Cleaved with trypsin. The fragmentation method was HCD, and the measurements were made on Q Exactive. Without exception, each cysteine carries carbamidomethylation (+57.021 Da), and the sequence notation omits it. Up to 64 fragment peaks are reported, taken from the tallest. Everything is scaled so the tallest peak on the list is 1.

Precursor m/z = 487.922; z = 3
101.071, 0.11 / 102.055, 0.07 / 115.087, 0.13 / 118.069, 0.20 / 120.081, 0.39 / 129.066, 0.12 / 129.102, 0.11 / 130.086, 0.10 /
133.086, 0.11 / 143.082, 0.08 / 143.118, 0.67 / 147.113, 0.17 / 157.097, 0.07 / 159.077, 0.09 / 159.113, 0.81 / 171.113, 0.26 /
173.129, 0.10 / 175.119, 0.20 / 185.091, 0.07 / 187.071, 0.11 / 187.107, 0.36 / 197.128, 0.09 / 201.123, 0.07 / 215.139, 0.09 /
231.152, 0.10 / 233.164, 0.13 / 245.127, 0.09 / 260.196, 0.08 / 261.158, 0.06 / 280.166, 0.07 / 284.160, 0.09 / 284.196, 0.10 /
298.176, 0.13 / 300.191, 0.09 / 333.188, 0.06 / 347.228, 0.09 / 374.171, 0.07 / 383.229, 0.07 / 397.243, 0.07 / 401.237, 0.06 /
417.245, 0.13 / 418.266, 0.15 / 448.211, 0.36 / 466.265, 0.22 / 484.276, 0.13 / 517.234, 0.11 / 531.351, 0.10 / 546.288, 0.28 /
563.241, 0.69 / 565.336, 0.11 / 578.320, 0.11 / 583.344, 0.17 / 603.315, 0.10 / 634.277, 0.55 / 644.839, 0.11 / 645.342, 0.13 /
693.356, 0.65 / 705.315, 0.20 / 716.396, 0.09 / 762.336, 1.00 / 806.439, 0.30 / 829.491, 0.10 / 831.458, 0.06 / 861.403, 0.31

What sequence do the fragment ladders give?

The precursor sits at m/z 487.922 with charge 3+, so the neutral mass is 1460.744 Da.

y ladder, read from the C-terminal end, beginning with water plus a proton (19.018):
y1 175.119: +156.101 = R
y3 333.188: +158.069 = a gap (could be A + S, or G + T, in either order)
y4 448.211: +115.023 = perhaps D
y5 563.241: +115.030 = D
y6 634.277: +71.036 = A
y7 705.315: +71.038 = A
y8 762.336: +57.021 = G
y9 861.403: +99.067 = V
Spacing between the final y ion and MH+: 600.35 = a gap (residues unknown)

b series, reading in from the N-terminus, initial value a proton (1.007):
b2 187.107: +186.100 = a gap (could be S + V, in either order)
b3 300.191: +113.084 = L/I
b4 401.237: +101.046 = T

Between the cleavages of b 401.237 and y 861.403, by the precursor mass: 200.12 = a gap (could be L/I + S, or T + V, in either order)

What the steps support is (186.100 Da)LT(200.12 Da)VGAAD(115.023 Da)(158.069 Da)R; they leave the rest open. Read L as L or I.

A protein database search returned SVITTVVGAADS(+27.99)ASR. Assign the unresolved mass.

Gap 186.100 -> SV (186.100)
Gap 200.12 -> TV (200.116)
Gap 115.023 -> S(+27.99) (115.027)
Gap 158.069 -> AS (158.069)
The peptide's calculated mass is 1460.747 Da.

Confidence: 85%
Peak identities: GA-CO internal 101.07 | AA-CO internal 115.09 | GA internal 129.07 | VG-CO internal 129.10 | AA internal 143.08 | VG internal 157.10 | AS internal 159.08 | a2 159.11 | TV-CO internal 173.13 | y1 175.12 | AD internal 187.07 | b2 187.11 | IT-H2O internal 197.13 | TV internal 201.12 | IT internal 215.14 | b3 300.19 | y3 333.19 | b4-H2O 383.23 | b4 401.24 | y4 448.21 | b5-H2O 484.28 | y5 563.24 | b6-H2O 583.34 | y6 634.28 | y7 705.32 | y8 762.34 | y9 861.40